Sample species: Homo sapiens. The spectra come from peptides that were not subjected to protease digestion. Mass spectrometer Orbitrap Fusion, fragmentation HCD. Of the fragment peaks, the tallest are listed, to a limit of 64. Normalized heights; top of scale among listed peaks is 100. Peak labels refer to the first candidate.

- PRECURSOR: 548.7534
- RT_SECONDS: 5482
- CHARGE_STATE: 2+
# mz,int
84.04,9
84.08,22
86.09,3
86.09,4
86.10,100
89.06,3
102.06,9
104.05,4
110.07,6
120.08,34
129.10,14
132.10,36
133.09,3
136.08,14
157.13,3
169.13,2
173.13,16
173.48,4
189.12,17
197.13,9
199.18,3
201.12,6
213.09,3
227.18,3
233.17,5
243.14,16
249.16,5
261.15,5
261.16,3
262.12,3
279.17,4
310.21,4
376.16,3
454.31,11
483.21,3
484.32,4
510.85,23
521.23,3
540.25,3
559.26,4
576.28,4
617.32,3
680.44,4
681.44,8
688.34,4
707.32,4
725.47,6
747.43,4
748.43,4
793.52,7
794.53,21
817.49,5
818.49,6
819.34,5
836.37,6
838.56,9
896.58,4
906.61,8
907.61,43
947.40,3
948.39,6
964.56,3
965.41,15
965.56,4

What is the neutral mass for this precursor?
The expression (m/z − 1.00728) × 2 evaluates to 1095.492 Da.

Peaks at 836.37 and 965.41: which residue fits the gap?
Gap of 129.04 observed, consistent with residue mass 129.04 for glutamate (E).

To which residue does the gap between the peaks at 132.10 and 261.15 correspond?
Observed difference: 129.05. Matching residue: glutamate (E). Residue mass: 129.04.

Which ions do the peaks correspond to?
- E-H2O immonium, 84.04
- L/I immonium, 86.10
- E immonium, 102.06
- M immonium, 104.05
- F immonium, 120.08
- y1, 132.10
- a2, 173.13
- b2, 201.12
- int. LF-CO, 233.17
- y2-H2O, 243.14
- y2, 261.15
- int. LF, 261.16
- int. FN, 262.12
- int. FNN, 376.16
- y4, 521.23
- prec-NH3 2+, 540.25
- b5-NH3, 559.26
- b5, 576.28
- b6, 707.32
- b7-NH3, 819.34
- b7, 836.37
- b8-H2O, 947.40
- b8-NH3, 948.39
- b8, 965.41

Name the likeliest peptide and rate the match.
SLFNNMEEL
Reliability: 98%

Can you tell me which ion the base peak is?
m/z 86.10, ion L/I immonium, the immonium ion of leucine or isoleucine.

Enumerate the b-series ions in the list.
b2, b5, b6, b7 and b8.